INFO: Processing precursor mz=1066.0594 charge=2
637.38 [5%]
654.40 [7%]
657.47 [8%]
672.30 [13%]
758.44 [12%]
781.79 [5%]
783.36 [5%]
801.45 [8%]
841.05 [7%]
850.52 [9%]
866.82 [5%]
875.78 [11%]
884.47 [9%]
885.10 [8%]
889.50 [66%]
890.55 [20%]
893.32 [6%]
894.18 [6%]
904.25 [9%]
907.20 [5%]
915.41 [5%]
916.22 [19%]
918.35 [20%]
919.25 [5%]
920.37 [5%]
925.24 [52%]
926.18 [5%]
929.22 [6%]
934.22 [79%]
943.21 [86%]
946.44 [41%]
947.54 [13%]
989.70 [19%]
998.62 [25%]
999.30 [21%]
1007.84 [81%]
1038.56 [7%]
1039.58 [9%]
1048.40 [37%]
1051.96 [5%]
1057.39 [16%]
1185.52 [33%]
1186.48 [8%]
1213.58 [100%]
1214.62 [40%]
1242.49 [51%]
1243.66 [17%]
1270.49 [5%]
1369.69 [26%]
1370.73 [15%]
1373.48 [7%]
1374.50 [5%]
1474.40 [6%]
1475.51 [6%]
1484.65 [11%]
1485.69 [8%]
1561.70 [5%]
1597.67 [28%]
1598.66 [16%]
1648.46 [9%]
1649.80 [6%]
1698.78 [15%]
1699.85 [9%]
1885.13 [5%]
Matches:
  RLNVSSTMGPGIGVDITSVEV - firm
Modified residues: none
Elemental formula: C90H155N25O32S
Calculated monoisotopic mass: 2130.0991 Da
Explained intensity: 56%
Measured neutral mass: 2130.104 Da
Residues the ladder does not order: R1-S5, P10-I12, E20-V21
Assigned peaks: 657.47: b6, 758.44: b7, 889.50: b8, 890.55: b8+i, 893.32: b18²⁺, 918.35: y9, 919.25: y9+i, 929.22: b9-NH3, 943.21: b19²⁺, 946.44: b9, 947.54: b9+i, 1185.52: y12, 1186.48: y12+i, 1213.58: b12, 1214.62: b12+i, 1242.49: y13, 1243.66: y13+i, 1270.49: b13, 1369.69: b14, 1370.73: b14+i, 1373.48: y14, 1374.50: y14+i, 1484.65: b15, 1485.69: b15+i, 1561.70: y16, 1597.67: b16, 1598.66: b16+i, 1698.78: b17, 1699.85: b17+i

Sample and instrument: Species in the dataset: Bathymodiolus thermophilus and Bathymodiolus azoricus. Sample details: material: gill tissue. The peptides result from digestion with trypsin. Fragment m/z values are accurate only to about 0.5.